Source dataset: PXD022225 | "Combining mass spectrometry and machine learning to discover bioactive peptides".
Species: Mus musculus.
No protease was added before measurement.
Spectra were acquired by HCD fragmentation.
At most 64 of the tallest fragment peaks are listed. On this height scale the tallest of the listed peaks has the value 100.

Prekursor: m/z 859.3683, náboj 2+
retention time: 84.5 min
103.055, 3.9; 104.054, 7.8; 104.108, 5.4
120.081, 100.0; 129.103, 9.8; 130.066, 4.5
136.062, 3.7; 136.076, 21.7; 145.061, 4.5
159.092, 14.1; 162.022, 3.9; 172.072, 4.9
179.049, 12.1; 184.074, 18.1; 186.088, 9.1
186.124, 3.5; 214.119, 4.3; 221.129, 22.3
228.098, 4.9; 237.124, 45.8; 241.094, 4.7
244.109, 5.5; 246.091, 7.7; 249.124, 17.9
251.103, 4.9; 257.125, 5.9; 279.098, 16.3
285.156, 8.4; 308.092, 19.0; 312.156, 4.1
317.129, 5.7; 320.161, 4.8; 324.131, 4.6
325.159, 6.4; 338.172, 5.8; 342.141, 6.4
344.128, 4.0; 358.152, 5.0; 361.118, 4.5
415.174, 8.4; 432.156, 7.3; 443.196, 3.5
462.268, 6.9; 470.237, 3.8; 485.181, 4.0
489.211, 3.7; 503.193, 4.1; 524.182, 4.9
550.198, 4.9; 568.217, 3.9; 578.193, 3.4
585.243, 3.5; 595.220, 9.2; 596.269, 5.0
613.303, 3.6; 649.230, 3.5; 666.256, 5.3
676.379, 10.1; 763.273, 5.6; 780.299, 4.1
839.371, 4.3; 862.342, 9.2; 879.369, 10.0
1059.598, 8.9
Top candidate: YDMNAANVGWNGSTFA (secure)
PTMs: none | Elemental formula: C75H104N20O25S | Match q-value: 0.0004 | Protein: Macrophage migration inhibitory factor (Mif, P34884) | Residues: 100-115 | Neutral mass: 1716.722 Da | Residues the ladder does not order: Y1-D2, M3-N4, G9-W10, N11-S13, F15-A16
Peak annotations: 104.054: imm. M | 120.081: imm. F | 136.076: imm. Y | 145.061: internal GS | 159.092: imm. W | 172.072: internal NG | 186.088: internal NA | 186.124: internal NV-CO | 214.119: internal NV | 221.129: internal TF-CO | 237.124: y2 | 244.109: internal GW | 246.091: internal MN | 249.124: internal TF | 251.103: a2 | 257.125: internal NAA | 279.098: b2 | 285.156: internal ANV | 317.129: internal MNA | 320.161: y3-H2O | 338.172: y3 | 358.152: internal GWN | 361.118: internal DMN | 415.174: internal GWNG | 432.156: internal DMNA | 524.182: b4 | 578.193: b5-NH3 | 595.220: b5 | 596.269: y6 | 649.230: b6-NH3 | 666.256: b6 | 763.273: b7-NH3 | 780.299: b7 | 839.371: y8 | 862.342: b8-NH3 | 879.369: b8